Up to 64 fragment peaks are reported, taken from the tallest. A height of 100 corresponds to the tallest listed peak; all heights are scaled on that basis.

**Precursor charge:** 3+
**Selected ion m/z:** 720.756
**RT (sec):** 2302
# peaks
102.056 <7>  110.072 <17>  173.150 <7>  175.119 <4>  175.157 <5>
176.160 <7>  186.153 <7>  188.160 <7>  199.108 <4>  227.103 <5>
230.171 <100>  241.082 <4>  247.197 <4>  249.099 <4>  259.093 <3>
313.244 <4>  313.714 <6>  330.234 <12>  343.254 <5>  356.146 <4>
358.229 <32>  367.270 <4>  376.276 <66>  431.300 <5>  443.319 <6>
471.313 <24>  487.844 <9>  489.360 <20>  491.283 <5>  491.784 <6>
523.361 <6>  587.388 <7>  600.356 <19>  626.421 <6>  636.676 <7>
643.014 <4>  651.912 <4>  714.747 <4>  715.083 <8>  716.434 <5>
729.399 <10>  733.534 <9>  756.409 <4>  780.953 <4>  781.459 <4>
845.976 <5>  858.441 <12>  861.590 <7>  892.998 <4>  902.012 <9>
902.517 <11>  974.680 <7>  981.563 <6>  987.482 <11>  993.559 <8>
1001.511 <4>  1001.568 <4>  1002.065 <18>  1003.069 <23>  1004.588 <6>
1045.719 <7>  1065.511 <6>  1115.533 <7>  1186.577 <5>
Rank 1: [+229.1629]-QLEEEQ[+0.9840]QALQK[+229.1629]K[+229.1629]
Match confidence: 95%
Modified residues: a TMT 6/10/11-plex tag on the N-terminus, deamidation on Q6, a TMT 6/10/11-plex tag on K11 and a TMT 6/10/11-plex tag on K12; Molecular formula: C86[13C]12H165N20[15N]3O30; Share of listed intensity explained: 66%; Bond coverage: 11 of 11; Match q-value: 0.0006; From protein: Tropomyosin beta chain (Tpm2, P58774); Protein positions: 38-49; Order not shown by the fragments: none
What each peak is: {"102.056": "imm. E", "230.171": "intact tag", "241.082": "EE-18 internal", "259.093": "EE internal", "330.234": "a1", "358.229": "b1", "367.270": "y2^2", "376.276": "y1", "431.300": "y3^2", "443.319": "a2", "471.313": "b2", "487.844": "y4^2", "523.361": "y5^2", "587.388": "y6^2", "600.356": "b3", "651.912": "y7^2", "714.747": "precursor-18^3", "715.083": "precursor-17^3", "716.434": "y8^2", "729.399": "b4", "733.534": "y2", "780.953": "y9^2", "781.459": "y9^2 iso1", "858.441": "b5", "861.590": "y3", "892.998": "b11^2", "902.012": "y11^2", "902.517": "y11^2 iso1", "974.680": "y4", "987.482": "b6", "1045.719": "y5", "1115.533": "b7", "1186.577": "b8"}

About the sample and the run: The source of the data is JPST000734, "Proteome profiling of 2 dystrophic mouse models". The sample derives from Mus musculus. Sample details: strain: C57BL/6 background; material: tibialis anterior muscle; health: mixed: healthy and Duchenne muscular dystrophy models; time: 16 weeks of age; multiplexed genotypes: wild type, mdx, mdx52 (3 mice each); fraction: IEF fraction 56. The protease here was trypsin. Instrument = Q Exactive; fragmentation = HCD.